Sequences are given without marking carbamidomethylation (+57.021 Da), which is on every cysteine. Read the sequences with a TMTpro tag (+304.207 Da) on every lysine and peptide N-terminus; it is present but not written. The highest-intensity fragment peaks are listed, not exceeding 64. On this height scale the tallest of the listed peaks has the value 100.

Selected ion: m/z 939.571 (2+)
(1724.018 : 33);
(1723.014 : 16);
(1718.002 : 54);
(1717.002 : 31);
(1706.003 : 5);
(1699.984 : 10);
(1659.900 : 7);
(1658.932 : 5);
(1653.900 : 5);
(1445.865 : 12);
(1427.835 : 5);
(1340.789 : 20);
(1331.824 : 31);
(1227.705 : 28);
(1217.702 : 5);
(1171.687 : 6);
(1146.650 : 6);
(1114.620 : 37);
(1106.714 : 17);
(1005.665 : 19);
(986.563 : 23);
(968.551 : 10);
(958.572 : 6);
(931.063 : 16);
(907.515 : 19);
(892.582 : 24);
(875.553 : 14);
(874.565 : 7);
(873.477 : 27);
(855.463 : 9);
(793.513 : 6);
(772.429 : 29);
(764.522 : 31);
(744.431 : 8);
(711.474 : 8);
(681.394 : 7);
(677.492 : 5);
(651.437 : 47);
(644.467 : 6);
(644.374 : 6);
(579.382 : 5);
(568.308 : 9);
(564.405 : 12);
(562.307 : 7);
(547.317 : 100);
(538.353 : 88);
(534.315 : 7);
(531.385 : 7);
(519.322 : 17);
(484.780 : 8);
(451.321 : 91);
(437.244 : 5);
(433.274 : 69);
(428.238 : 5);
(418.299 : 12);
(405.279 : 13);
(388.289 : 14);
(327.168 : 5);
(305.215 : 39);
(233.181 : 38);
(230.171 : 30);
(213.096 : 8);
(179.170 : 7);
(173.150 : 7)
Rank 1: QNPQTLQLISK
Probability: 99%
Next best: nothing close
PTMs: only the fixed ones | Calculated mass: 1877.1231 Da | Intensity explained: 68% | Cleavages seen: 10 of 10 | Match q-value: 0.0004 | Protein: Mediator of RNA polymerase II transcription subunit 17 (MED17, Q9NVC6)
Assignments: 305.215 [cleaved tag]; 327.168 [int PQT]; 405.279 [a1]; 433.274 [b1]; 451.321 [y1]; 519.322 [a2]; 538.353 [y2]; 547.317 [b2]; 568.308 [int PQTLQ]; 644.374 [b3]; 651.437 [y3]; 681.394 [int PQTLQL]; 744.431 [a4]; 764.522 [y4]; 772.429 [b4]; 855.463 [b5-H2O]; 873.477 [b5]; 874.565 [y5-H2O]; 875.553 [y5-NH3]; 892.582 [y5]; 931.063 [p-NH3 2+]; 958.572 [a6]; 968.551 [b6-H2O]; 986.563 [b6]; 1005.665 [y6]; 1106.714 [y7]; 1114.620 [b7]; 1227.705 [b8]; 1331.824 [y9]; 1340.789 [b9]; 1445.865 [y10]

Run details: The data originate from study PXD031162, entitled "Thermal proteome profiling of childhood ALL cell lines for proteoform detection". The sample was obtained from Homo sapiens. Experimental condition: material: cells; health: childhood B cell precursor acute lymphoblastic leukemia; extract: soluble protein after heat treatment; fraction: 56. The proteins underwent trypsin digestion. Instrument: Q Exactive HF, HCD.